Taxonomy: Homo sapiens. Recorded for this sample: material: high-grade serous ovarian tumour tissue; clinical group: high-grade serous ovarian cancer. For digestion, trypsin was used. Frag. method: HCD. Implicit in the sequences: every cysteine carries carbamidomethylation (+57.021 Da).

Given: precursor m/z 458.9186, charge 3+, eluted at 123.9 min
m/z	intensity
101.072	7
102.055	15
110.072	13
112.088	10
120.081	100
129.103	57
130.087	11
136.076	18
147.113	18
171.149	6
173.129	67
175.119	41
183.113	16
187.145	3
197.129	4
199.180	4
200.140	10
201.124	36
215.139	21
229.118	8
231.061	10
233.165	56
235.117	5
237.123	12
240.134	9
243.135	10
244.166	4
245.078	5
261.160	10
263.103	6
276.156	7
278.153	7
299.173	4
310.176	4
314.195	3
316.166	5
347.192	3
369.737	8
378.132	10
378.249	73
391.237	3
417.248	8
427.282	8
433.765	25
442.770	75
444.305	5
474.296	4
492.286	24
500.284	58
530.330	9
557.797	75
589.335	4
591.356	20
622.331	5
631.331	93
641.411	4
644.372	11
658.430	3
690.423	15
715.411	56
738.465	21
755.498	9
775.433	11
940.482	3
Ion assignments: 175.119 -> y1 +R; 444.305 -> y3 +IR; 658.430 -> y5 +TI; 378.249 -> y6++ +P; 442.770 -> y7++ +E; 500.284 -> y8++ +D; 557.797 -> y9++ +D; 631.331 -> y10++ +F; 261.160 -> b2 +IF; 314.195 -> y2-NH3; 427.282 -> y3-NH3; 641.411 -> y5-NH3; 738.465 -> y6-NH3; 369.737 -> y6-NH3++; 433.765 -> y7-H2O++; 622.331 -> y10-H2O++; 233.165 -> a2; 187.145 -> TI-CO internal; 197.129 -> TI-H2O internal; 215.139 -> TI internal; 231.061 -> DD internal; 245.078 -> DE internal; 263.103 -> FD internal; 378.132 -> FDD internal; 102.055 -> imm. E; 112.088 -> imm. R-NH3; 120.081 -> imm. F
Putative IDs:
1. IFDDEPTIIRR, probability 0.99
Bond coverage: 8 of 10
Organism: Homo sapiens
Observed mass: 1373.734 Da
Stretches of unproven order: T7-I8, I9-R10